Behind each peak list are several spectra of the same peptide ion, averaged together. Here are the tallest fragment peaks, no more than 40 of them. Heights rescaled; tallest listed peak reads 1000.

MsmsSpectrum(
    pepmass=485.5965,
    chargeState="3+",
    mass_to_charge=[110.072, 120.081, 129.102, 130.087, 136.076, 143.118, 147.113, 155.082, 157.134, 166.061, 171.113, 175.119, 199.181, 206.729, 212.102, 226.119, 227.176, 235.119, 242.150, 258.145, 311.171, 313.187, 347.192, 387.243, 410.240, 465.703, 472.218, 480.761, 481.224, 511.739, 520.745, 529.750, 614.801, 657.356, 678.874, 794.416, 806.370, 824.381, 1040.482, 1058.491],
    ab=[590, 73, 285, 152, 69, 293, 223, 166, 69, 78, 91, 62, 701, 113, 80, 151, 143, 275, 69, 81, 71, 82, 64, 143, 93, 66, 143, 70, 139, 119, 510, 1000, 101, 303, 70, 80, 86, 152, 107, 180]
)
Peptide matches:
  PGAIAIHHPN[Deamidated]VAEK	90%
Chemical formula: C65H103N19O19
Backbone bonds with an ion: 5 of 13
Ion assignments:
| m/z | ion |
|---|---|
| 110.072 | imm H |
| 129.102 | y1-H2O |
| 130.087 | y1-NH3 |
| 147.113 | y1 |
| 155.082 | b2 |
| 226.119 | b3 |
| 242.150 | GAI internal |
| 258.145 | y2-H2O |
| 313.187 | GAIA internal |
| 347.192 | y3 |
| 410.240 | b5 |

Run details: Organism(s): Escherichia coli. Acquired with HCD fragmentation.